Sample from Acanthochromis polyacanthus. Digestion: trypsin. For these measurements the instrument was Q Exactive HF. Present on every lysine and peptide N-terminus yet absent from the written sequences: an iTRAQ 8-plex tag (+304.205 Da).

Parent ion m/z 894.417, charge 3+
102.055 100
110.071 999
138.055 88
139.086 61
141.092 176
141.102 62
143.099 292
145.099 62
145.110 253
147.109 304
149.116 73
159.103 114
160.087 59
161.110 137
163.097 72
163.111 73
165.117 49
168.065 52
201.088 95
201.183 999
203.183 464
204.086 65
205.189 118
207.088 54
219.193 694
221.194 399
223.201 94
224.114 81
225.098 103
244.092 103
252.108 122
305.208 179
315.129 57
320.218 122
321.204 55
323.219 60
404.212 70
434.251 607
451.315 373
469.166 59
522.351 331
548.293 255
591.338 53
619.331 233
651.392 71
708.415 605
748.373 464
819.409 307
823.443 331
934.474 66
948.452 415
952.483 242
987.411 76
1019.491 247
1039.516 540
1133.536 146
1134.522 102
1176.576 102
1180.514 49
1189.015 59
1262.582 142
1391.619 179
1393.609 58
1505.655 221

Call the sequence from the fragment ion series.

For the precursor at m/z 894.417 in charge state 3+, the neutral mass is 2680.229 Da.

Reading from the C-terminal end, the y series starts at water plus a proton (19.018):
y1 451.315: +432.297 = K(+304.21)
y2 522.351: +71.036 = A
y3 651.392: +129.041 = E
y4 708.415: +57.023 = G
y5 823.443: +115.028 = a mass that would fit D
y6 952.483: +129.040 = E
y7 1039.516: +87.033 = S
y8 1176.576: +137.060 = H
From the final y ion to the whole peptide (MH+): 1504.66 = unidentified residues

With a proton (1.007) as the starting point, the b ladder from the N-terminus reads:
b1 434.251: +433.244 = E with the terminal +304.21
b2 548.293: +114.042 = N
b3 619.331: +71.038 = A
b4 748.373: +129.042 = E
b5 819.409: +71.036 = A
b6 948.452: +129.043 = E
b7 1019.491: +71.039 = A
b8 1133.536: +114.045 = N
b9 1262.582: +129.046 = E
b10 1391.619: +129.037 = E
b11 1505.655: +114.036 = N

Result: ENAEAEANEENHSE[gap 115.028]GEAK, incomplete where a mass is shown.

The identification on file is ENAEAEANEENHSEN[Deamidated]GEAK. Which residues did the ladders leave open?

The gap of 115.028 is N[Deamidated], calculated 115.027.
Whole peptide: calculated 2680.231 Da, measured 2680.229.

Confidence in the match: 99%
Annotation:
102.055  imm. E
110.071  imm. H
207.088  HS-H2O internal
224.114  NH-CO internal
225.098  HS internal
244.092  NE internal
252.108  NH internal
305.208  tag ion
315.129  NAE internal
434.251  b1
451.315  y1
469.166  HSEN[Deamidated] internal
522.351  y2
548.293  b2
591.338  a3
619.331  b3
651.392  y3
708.415  y4
748.373  b4
819.409  b5
823.443  y5
934.474  y6-H2O
948.452  b6
952.483  y6
987.411  b15++
1019.491  b7
1039.516  y7
1133.536  b8
1176.576  y8
1262.582  b9
1391.619  b10
1505.655  b11